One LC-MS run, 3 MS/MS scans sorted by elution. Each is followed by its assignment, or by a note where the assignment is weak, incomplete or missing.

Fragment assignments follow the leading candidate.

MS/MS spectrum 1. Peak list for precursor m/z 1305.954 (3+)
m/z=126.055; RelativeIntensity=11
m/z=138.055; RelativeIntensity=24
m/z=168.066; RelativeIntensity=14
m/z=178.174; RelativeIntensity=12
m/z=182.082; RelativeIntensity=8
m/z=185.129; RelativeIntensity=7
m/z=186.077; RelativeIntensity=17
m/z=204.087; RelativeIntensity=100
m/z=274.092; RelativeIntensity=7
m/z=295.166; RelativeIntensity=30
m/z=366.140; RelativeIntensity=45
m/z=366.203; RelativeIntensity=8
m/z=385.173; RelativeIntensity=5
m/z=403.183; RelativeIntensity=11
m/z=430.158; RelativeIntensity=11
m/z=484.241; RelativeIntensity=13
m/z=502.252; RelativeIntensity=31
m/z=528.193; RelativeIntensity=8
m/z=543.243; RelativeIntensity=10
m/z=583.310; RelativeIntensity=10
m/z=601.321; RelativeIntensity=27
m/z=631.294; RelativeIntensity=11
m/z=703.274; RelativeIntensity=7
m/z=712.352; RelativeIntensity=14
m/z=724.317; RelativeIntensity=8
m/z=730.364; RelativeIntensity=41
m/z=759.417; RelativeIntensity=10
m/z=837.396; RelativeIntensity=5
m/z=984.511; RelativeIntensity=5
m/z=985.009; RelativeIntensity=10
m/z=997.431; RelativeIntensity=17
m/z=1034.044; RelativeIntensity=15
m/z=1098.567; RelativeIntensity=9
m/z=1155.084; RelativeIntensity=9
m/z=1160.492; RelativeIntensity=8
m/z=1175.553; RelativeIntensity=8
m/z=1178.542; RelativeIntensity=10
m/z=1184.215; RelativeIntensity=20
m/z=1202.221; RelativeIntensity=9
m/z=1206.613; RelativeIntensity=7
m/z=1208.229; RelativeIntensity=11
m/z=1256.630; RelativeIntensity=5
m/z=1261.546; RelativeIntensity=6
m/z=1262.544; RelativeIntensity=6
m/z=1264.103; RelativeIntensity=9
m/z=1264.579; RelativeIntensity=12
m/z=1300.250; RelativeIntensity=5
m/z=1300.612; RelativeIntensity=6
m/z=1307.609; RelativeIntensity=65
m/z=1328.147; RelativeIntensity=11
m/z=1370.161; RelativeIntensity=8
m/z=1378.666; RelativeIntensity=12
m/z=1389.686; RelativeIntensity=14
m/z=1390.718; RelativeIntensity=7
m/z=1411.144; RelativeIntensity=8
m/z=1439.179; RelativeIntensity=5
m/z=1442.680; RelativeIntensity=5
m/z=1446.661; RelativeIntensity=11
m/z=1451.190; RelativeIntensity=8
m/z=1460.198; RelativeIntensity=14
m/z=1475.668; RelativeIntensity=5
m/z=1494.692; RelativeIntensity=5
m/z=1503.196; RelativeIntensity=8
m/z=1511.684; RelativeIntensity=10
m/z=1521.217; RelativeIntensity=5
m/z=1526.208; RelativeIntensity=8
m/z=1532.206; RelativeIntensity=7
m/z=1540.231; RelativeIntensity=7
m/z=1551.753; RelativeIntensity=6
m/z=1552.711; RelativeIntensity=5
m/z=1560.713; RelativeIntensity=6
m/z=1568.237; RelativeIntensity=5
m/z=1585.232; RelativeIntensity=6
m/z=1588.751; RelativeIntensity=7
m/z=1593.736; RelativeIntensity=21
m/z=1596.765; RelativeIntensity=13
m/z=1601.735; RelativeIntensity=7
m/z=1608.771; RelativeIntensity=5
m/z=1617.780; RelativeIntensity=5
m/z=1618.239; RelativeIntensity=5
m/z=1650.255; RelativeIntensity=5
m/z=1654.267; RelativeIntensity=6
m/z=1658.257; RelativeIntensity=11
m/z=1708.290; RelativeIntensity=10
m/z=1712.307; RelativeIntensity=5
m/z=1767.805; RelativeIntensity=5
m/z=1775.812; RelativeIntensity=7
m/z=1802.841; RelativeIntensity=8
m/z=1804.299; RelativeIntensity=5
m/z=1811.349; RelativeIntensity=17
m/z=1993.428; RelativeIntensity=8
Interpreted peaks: 182.082 [y1]; 295.166 [y2]; 366.203 [y3]; 724.317 [y6]; 837.396 [y7]; 997.431 [y8]; 1160.492 [y9]; 1261.546 [y10]; 1593.736 [y27²⁺]; 1658.257 [y28²⁺]; 403.183 [b4]; 502.252 [b5]; 601.321 [b6]; 730.364 [b7]; 1175.553 [b11]; 1389.686 [b13]; 984.511 [b18²⁺]; 1034.044 [b19²⁺]; 1098.567 [b20²⁺]; 1328.147 [b24²⁺]; 1378.666 [b25²⁺]; 1460.198 [b26²⁺]; 1540.231 [b27²⁺]; 1596.765 [b28²⁺]; 1654.267 [b29²⁺]; 1775.812 [b31²⁺]; 1811.349 [b32²⁺]; 1585.232 [y27-NH3²⁺]; 385.173 [b4-H2O]; 484.241 [b5-H2O]; 583.310 [b6-H2O]; 712.352 [b7-H2O]; 1370.161 [b25-NH3²⁺]; 1451.190 [b26-H2O²⁺]; 1802.841 [b32-NH3²⁺]; 185.129 [internal-AL]; 430.158 [internal-DNEA]; 985.009 [b18²⁺ 13C]; 1262.544 [y10 13C]
Sequence: VSDTVVEPYNATLSIHQLVENTDETYC[Carbamidomethyl]IDNEALY (near certain, 99%)
Modifications: carbamidomethylation on C27
Neutral mass: 3914.840 Da
Termini: one end was not made by the enzyme
Stretches of unproven order: V1-T4, P8-A11, T12-L13, S14-L18, N21-E24, N30-E31

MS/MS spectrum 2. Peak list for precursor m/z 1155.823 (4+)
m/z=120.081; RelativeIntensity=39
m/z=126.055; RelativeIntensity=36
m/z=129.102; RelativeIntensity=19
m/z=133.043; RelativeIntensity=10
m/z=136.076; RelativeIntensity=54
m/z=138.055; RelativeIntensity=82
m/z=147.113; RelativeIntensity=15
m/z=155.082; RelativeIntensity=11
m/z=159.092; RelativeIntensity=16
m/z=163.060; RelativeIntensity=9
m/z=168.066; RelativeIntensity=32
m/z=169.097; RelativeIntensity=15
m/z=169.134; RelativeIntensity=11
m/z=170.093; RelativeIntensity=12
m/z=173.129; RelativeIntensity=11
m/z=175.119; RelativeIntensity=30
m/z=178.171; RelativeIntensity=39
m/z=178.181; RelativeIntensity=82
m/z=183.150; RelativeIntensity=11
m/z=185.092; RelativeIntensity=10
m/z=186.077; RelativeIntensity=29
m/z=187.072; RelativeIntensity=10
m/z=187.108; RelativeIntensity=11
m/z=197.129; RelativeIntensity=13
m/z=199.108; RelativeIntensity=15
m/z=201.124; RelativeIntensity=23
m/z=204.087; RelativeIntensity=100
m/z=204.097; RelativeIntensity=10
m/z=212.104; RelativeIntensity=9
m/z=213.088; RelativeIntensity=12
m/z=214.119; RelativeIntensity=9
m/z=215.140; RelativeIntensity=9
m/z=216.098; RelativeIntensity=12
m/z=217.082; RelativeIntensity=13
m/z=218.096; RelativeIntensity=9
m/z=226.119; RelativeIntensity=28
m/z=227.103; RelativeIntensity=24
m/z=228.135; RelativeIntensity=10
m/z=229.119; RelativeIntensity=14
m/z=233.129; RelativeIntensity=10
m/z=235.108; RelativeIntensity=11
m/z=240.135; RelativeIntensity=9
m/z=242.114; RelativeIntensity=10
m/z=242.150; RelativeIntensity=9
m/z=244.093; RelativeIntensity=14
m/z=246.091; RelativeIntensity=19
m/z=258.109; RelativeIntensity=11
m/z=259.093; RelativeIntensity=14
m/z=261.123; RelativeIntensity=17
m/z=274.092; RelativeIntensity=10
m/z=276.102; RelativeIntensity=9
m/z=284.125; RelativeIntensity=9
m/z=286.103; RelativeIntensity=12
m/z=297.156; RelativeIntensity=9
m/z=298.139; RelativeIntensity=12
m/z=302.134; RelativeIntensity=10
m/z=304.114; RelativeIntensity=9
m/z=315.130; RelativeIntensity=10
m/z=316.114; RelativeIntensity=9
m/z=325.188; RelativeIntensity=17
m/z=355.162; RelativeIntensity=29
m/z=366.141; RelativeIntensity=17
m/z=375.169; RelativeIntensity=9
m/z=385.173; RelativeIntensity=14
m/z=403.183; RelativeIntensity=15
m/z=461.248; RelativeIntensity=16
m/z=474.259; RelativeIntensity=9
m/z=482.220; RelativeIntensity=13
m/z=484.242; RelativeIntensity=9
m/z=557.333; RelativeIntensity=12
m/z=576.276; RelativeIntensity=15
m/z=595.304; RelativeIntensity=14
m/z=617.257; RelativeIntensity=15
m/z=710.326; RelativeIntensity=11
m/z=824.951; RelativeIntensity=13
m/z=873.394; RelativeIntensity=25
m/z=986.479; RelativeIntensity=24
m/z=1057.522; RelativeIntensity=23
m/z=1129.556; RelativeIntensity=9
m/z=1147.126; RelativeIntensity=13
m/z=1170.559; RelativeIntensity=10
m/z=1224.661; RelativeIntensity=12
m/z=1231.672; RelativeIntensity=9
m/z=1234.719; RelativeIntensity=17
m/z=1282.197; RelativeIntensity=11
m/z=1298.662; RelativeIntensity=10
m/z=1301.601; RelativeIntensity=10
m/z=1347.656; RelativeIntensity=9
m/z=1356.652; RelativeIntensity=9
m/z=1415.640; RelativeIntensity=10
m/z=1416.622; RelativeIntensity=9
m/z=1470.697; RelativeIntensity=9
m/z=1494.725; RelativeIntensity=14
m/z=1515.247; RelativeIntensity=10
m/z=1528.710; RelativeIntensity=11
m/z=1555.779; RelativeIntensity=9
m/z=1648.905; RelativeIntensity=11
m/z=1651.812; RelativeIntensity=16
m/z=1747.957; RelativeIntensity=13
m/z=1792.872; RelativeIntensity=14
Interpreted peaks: 175.119 [y1]; 482.220 [y3]; 595.304 [y4]; 710.326 [y5]; 873.394 [y6]; 986.479 [y7]; 1057.522 [y8]; 1415.640 [y11]; 1528.710 [y12]; 187.108 [b2]; 302.134 [b3]; 403.183 [b4]; 169.097 [b2-H2O]; 284.125 [b3-H2O]; 385.173 [b4-H2O]; 484.242 [b5-H2O]; 286.103 [internal-SDT-H2O]; 304.114 [internal-SDT]; 315.130 [internal-NEA]; 375.169 [internal-PYN]; 120.081 [immonium F]; 133.043 [immonium C(cam)]; 136.076 [immonium Y]
Sequence: VSDTVVEPYNAILSIHQLIENTDETFC[Carbamidomethyl]IDNEALYDIC[Carbamidomethyl]FR isolated at M+3 (likely, 65%); else VSDTVVEPYN[Deamidated]AILSIHQLIENTDETFC[Carbamidomethyl]IDNEALYDIC[Carbamidomethyl]FR isolated at M+2 (long shot, 10%); else VSDTVVEPYNAILSIHQLIEN[Deamidated]TDETFC[Carbamidomethyl]IDNEALYDIC[Carbamidomethyl]FR isolated at M+2 (long shot, 10%)
Deamidation and a 13C precursor both add about 1 Da.
Neutral mass: 4619.263 Da (M+3 peak)

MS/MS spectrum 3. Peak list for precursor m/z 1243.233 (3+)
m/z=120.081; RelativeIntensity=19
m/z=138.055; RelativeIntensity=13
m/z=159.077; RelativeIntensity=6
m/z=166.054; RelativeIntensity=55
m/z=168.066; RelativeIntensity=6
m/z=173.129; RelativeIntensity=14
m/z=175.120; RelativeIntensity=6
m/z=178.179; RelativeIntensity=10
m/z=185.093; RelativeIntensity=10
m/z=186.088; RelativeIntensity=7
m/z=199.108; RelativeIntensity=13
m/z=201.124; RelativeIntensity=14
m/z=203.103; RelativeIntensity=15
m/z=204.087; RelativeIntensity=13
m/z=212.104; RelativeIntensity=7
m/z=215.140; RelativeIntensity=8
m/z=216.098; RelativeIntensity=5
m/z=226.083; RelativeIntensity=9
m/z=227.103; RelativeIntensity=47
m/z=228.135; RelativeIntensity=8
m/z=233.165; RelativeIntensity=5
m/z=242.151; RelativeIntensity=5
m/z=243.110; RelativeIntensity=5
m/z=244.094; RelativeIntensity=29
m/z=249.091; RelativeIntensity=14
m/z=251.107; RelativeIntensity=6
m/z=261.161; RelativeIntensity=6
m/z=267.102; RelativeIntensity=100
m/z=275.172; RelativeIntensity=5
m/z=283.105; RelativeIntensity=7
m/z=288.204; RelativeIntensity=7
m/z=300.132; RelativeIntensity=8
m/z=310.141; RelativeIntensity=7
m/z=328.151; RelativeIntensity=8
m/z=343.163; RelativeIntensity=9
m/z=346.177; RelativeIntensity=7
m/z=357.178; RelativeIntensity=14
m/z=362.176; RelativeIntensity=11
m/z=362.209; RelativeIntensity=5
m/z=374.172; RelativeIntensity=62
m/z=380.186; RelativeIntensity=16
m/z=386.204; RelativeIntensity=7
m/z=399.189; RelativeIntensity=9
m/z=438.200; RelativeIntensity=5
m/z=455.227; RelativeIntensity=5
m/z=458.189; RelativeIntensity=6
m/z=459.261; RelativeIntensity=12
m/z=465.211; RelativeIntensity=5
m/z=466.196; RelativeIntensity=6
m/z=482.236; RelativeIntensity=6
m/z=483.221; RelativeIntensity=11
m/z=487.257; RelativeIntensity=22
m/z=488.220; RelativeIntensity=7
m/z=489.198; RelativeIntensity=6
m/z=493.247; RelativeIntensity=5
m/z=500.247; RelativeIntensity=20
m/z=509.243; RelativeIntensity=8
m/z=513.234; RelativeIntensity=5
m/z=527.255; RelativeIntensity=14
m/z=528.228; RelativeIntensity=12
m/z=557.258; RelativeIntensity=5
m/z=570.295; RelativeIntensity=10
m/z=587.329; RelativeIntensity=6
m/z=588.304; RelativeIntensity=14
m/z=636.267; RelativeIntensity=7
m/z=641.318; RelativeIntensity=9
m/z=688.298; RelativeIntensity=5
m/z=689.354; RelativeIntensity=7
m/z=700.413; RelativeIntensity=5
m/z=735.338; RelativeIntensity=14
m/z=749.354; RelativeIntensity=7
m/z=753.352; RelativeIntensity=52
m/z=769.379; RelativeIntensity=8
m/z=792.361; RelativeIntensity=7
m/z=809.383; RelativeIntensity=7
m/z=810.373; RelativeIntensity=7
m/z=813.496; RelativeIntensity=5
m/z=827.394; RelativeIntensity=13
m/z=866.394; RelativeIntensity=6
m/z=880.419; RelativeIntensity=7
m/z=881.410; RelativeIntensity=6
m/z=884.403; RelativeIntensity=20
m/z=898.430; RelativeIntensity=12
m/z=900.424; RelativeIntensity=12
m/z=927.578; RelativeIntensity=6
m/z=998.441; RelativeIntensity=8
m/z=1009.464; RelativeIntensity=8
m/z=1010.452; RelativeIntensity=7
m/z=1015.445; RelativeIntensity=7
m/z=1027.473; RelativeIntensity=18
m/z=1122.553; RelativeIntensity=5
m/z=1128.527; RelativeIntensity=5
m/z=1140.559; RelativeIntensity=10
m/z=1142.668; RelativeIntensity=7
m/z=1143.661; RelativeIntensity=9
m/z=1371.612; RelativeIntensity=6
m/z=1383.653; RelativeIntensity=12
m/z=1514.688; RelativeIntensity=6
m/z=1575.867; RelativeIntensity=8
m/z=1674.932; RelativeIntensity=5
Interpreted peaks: 166.054 [y1]; 267.102 [y2]; 380.186 [y3]; 527.255 [y4]; 753.352 [y6]; 900.424 [y7]; 1015.445 [y8]; 1128.527 [y9]; 201.124 [b2]; 386.204 [b4]; 500.247 [b5]; 827.394 [b8]; 898.430 [b9]; 1027.473 [b10]; 1140.559 [b11]; 1383.653 [b13]; 1514.688 [b14]; 203.103 [y2-CH4SO]; 249.091 [y2-H2O]; 362.176 [y3-H2O]; 509.243 [y4-H2O]; 689.354 [y6-CH4SO]; 735.338 [y6-H2O]; 482.236 [b5-H2O]; 483.221 [b5-NH3]; 809.383 [b8-H2O]; 810.373 [b8-NH3]; 880.419 [b9-H2O]; 881.410 [b9-NH3]; 1009.464 [b10-H2O]; 1010.452 [b10-NH3]; 1122.553 [b11-H2O]; 173.129 [a2]; 159.077 [internal-GT]; 186.088 [internal-GQ]; 199.108 [internal-PT]; 212.104 [internal-NP]; 215.140 [internal-TI]; 216.098 [internal-QD-CO]; 227.103 [internal-PE]; 228.135 [internal-IN]; 233.165 [internal-FL-CO]; 242.151 [internal-LQ]; 243.110 [internal-QN]; 244.094 [internal-QD]; 261.161 [internal-FL]; 300.132 [internal-GQN]; 310.141 [internal-PTE-H2O]; 328.151 [internal-PTE]; 343.163 [internal-NEV]; 357.178 [internal-LQD]; 362.209 [internal-FLT]; 374.172 [internal-FPE]; 399.189 [internal-PTEA]; 458.189 [internal-NEVD]; 487.257 [internal-PEFL]; 488.220 [internal-LQDM]; 489.198 [internal-DFPE]; 528.228 [internal-PTEAE]; 588.304 [internal-PEFLT]; 641.318 [internal-PTEAEL]; 120.081 [immonium F]
Sequence: SLGQNPTEAELQDMINEVDADGNGTIDFPEFLTM[Oxidation] (near certain, 99%)
Modifications: oxidation on M34
Neutral mass: 3726.677 Da
Termini: one end was not made by the enzyme
Stretches of unproven order: S1-L2, G3-Q4, P6-E8, Q12-D13, I15-T25, P29-E30

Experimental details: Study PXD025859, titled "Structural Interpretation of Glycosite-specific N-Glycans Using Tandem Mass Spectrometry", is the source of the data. Experimental condition: organism: Mus musculus; material: brain; treatment: untreated; extract: MAX glycopeptide enrichment. The sample was digested using trypsin. Fragmentation was carried out by HCD, with Orbitrap Fusion Lumos as the instrument.